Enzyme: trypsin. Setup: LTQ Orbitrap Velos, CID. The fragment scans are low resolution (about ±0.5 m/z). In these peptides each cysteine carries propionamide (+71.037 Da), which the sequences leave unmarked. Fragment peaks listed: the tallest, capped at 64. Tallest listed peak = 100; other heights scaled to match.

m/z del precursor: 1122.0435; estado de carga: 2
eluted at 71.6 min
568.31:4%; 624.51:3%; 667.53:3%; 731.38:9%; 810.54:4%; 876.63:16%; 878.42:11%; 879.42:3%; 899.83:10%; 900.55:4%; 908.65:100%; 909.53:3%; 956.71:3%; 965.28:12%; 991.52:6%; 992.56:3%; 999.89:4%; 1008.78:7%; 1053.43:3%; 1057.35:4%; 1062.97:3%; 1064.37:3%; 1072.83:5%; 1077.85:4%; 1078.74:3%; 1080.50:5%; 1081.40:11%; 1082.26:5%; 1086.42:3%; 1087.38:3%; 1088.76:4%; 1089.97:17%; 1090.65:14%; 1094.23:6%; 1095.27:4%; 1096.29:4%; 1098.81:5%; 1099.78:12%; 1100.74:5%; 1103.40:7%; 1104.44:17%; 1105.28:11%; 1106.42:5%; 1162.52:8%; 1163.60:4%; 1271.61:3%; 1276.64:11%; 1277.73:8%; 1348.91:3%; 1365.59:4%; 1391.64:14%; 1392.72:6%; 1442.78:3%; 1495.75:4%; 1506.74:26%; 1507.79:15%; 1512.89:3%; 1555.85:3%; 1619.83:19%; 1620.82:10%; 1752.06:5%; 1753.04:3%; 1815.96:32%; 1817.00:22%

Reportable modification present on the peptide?
Yes, as follows: oxidation on M14 and oxidation on M16.

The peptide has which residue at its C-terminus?
R, that is, arginine.

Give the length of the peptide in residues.
The peptide is 19 residues long.

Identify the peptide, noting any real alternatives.
LNSLPVLDDNGNLM(+15.99)YM(+15.99)VFR (almost certain)

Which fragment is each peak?
568.31: y4 | 624.51: b6 | 731.38: y5 | 810.54: y13^2 | 878.42: y6 | 879.42: y6 isotope | 908.65: y15^2 | 965.28: y16^2 | 991.52: y7 | 992.56: y7 isotope | 1081.40: b10 | 1082.26: b10 isotope | 1162.52: y9 | 1163.60: y9 isotope | 1276.64: y10 | 1277.73: y10 isotope | 1365.59: b13 | 1391.64: y11 | 1392.72: y11 isotope | 1495.75: b14-NH3 | 1506.74: y12 | 1507.79: y12 isotope | 1512.89: b14 | 1619.83: y13 | 1620.82: y13 isotope | 1815.96: y15 | 1817.00: y15 isotope